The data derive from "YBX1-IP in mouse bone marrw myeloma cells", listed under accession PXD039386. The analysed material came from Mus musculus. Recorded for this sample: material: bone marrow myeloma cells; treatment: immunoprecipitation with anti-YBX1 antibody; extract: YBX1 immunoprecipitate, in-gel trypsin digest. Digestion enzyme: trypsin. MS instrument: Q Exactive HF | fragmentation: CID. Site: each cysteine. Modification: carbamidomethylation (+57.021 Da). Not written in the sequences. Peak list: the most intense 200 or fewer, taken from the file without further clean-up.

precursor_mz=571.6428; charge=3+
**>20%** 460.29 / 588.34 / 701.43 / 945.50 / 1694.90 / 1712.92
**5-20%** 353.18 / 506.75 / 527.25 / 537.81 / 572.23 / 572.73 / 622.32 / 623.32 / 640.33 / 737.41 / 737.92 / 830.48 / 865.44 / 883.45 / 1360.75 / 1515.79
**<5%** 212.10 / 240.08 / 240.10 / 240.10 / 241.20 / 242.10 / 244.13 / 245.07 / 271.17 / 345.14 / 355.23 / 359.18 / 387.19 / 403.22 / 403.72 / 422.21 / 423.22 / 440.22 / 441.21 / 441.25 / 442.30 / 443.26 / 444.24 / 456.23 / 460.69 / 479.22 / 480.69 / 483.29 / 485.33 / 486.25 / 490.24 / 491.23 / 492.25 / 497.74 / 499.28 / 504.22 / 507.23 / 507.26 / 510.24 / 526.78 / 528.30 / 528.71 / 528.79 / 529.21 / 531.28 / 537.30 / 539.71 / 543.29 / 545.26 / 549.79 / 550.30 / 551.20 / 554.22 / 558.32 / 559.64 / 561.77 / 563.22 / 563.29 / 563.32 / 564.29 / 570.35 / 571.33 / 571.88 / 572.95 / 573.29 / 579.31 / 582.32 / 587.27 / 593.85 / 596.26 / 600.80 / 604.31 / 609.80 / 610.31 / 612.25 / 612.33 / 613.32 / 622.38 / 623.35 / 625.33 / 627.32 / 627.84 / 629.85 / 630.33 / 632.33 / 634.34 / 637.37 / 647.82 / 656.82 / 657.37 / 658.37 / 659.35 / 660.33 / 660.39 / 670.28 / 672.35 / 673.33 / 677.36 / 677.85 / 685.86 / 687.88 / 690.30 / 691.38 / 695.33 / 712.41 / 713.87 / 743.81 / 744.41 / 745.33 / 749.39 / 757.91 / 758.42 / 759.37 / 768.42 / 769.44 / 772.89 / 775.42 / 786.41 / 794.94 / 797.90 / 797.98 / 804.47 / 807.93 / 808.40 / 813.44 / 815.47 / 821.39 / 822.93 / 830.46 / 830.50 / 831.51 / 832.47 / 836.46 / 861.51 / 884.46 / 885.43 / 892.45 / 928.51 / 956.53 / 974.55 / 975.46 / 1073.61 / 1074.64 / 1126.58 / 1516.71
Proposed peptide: QE[Dehydrated]ISSLKDELQTALR
Certainty: 85%
Mass error: -2.3 ppm; Cleavages seen: 11 of 14; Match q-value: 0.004; Protein match: Myosin phosphatase Rho-interacting protein (Mprip, P97434); Neutral mass: 1711.907 Da
Fragment ions:
212.10,a2
240.10,b2
245.07,internal DE
271.17,y2-NH3
353.18,b3
422.21,b4-H2O
440.22,b4
443.26,y4-NH3
460.29,y4
486.25,internal LKDE
497.74,b9-H2O^2
506.75,b9^2
507.26,b9^2+i
527.25,b5
528.30,y9-H2O^2
528.79,y9-NH3^2
537.30,y9^2
563.29,b10^2
588.34,y5
593.85,y10^2
612.33,a6
622.32,b6-H2O
623.32,b6-H2O+i
627.32,b11^2
640.33,b6
677.85,b12^2
701.43,y6
737.41,y13^2
768.42,b7
813.44,y7-NH3
830.48,y7
865.44,b8-H2O
883.45,b8
884.46,b8+i
945.50,y8
1073.61,y9
1360.75,y12
1712.92,precursor